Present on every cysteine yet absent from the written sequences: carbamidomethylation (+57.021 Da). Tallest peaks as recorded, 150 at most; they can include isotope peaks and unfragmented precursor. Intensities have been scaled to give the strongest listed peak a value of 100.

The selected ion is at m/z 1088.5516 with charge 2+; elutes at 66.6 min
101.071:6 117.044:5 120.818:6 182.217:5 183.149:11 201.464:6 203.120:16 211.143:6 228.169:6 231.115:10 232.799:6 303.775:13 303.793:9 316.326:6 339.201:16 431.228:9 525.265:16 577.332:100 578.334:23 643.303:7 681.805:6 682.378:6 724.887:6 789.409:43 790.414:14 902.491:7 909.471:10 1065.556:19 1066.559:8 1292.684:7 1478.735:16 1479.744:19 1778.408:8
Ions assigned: 577.332 (y5) | 789.409 (y7) | 902.491 (y8) | 1065.556 (y9) | 1292.684 (y12) | 1478.735 (y14) | 231.115 (b2) | 203.120 (a2) | 183.149 (int. PI-CO) | 211.143 (int. PI) | 339.201 (int. PIQ) | 431.228 (int. PGYL) | 525.265 (int. PIQGE) | 643.303 (int. PDPGYL) | 101.071 (Q immonium) | 578.334 (y5 iso1) | 790.414 (y7 iso1) | 1066.559 (y9 iso1) | 1479.744 (y14 iso1)
Top hit: MVEPIQGEAGVYIPDPGYLK
Confidence: strong, 90%
Alternatives: none found
Chemical formula: C100H154N22O30S; Monoisotopic mass: 2175.0922 Da; Intensity explained: 78%; Backbone bonds with an ion: 7 of 19; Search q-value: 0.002; Protein match: Ornithine aminotransferase (LOC116303457, A0A6P8IRH7); Protein positions: 221-240; Observed mass: 2175.089 Da; Specificity: one end was not made by the enzyme

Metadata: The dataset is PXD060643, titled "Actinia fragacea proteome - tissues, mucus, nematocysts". Origin (species): Actinia fragacea. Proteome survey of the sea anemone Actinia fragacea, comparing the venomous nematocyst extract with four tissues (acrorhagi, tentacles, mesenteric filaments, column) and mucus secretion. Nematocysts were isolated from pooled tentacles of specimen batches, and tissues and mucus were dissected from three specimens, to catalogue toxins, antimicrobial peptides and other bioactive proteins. Protein digestion was performed with trypsin. The measurements used Q Exactive HF as the mass spectrometer and HCD for fragmentation.